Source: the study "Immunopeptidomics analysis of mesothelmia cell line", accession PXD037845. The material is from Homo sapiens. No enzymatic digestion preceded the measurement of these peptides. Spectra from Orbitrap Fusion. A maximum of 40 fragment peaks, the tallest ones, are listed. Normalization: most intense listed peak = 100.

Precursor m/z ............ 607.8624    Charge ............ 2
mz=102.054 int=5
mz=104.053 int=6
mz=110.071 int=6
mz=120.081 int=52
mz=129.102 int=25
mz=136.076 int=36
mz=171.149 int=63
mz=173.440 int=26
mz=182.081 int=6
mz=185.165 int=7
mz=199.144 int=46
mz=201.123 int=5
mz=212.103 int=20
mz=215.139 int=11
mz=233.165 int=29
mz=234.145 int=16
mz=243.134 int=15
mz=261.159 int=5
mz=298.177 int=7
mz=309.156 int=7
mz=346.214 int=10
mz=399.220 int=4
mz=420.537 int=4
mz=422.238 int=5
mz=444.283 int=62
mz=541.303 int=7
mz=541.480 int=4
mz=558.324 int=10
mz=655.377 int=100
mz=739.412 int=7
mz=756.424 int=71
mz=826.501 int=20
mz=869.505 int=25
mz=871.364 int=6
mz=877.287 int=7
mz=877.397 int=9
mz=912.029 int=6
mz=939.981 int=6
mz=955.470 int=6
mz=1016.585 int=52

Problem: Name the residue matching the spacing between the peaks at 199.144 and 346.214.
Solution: The interval measures 147.070 and matches phenylalanine (F), residue mass 147.068.

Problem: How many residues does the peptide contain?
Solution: The peptide has 11 residues.

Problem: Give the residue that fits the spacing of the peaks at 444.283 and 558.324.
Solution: The difference is 114.041, which corresponds to asparagine (N), residue mass 114.043.

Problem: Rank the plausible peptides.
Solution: VVFITPNPLSK (prob. 0.99)

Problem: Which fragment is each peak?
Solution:
m/z 234.145: y2
m/z 444.283: y4
m/z 558.324: y5
m/z 655.377: y6
m/z 756.424: y7
m/z 869.505: y8
m/z 1016.585: y9
m/z 199.144: b2
m/z 346.214: b3
m/z 129.102: y1-H2O
m/z 541.303: y5-NH3
m/z 171.149: a2
m/z 201.123: int LS
m/z 212.103: int PN
m/z 215.139: int IT
m/z 233.165: int FI-CO
m/z 261.159: int FI
m/z 298.177: int PLS
m/z 309.156: int PNP
m/z 422.238: int PNPL
m/z 120.081: F immonium

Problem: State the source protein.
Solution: Rho guanine nucleotide exchange factor 10-like protein (ARHGEF10L, Q9HCE6), residues 733 to 743.

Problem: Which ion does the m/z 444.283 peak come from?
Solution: That peak, m/z 444.283, is y4: the last 4 residues (PLSK), charge 1+.